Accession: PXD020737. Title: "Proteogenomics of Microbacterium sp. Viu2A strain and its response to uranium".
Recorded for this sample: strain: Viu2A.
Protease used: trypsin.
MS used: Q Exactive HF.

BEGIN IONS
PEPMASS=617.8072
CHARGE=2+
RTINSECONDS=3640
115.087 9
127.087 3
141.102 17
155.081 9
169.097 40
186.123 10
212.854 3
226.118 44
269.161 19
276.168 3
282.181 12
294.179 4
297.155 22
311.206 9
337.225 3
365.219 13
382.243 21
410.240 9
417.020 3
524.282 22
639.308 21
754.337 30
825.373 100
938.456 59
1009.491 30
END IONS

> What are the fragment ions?
| m/z | ion |
|---|---|
| 825.37 | y7 |
| 938.46 | y8 |
| 226.12 | b3 |
| 169.10 | int. PA |
| 1009.49 | y9 |
| 754.34 | y6 |
| 524.28 | y4 |
| 297.16 | b4 |
| 639.31 | y5 |
| 382.24 | a5 |
| 269.16 | a4 |
| 141.10 | int. PA-CO |
| 282.18 | int. PAL |
| 410.24 | b5 |
| 155.08 | int. GP |
| 276.17 | y2 |
| 127.09 | int. GP-CO |

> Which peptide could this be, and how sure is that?
#1 AGPALADDFTTR: 99%

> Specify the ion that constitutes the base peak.
The annotation at m/z 825.373 is y7, which stands for the last 7 residues (ADDFTTR), charge 1+.